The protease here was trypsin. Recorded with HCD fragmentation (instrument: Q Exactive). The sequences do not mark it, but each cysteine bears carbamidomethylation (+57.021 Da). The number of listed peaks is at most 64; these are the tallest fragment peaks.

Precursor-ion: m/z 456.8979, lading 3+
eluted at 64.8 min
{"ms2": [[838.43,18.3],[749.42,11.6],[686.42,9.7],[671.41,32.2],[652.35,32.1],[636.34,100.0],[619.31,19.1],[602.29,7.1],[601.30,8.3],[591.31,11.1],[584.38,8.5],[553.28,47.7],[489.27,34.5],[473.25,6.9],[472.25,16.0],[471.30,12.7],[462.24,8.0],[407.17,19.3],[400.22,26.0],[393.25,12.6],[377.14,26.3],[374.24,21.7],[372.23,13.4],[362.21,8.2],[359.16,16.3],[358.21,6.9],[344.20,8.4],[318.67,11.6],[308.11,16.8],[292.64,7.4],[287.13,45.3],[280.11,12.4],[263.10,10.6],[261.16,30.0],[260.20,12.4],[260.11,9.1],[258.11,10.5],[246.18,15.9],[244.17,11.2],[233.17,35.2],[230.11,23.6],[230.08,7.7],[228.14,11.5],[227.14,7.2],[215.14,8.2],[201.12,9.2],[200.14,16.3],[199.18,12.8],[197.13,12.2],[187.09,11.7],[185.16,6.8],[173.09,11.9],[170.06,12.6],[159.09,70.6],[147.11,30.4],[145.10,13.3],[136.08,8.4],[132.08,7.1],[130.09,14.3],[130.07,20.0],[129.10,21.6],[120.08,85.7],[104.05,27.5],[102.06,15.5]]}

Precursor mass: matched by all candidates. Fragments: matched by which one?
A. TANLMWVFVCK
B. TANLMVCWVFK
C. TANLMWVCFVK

C = TANLMWVCFVK. b and y ions that find a matching peak: 7 for A, 7 for B and 10 for C.

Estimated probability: 0.99
Peak assignments: 147.11 = y1, 246.18 = y2, 393.25 = y3, 197.13 = y3 2+, 553.28 = y4, 652.35 = y5, 838.43 = y6, 173.09 = b2, 287.13 = b3, 400.22 = b4, 129.10 = y1-H2O, 130.09 = y1-NH3, 145.10 = a2, 372.23 = a4, 407.17 = int VCF, 104.05 = imm. M, 120.08 = imm. F, 159.09 = imm. W
Likely interfering peptide: FLTQEIFDNLK [z=3] - 260.20 = y2, 261.16 = b2, 362.21 = b3, 374.24 = y3, 489.27 = y4, 619.31 = b5, 636.34 = y5, 749.42 = y6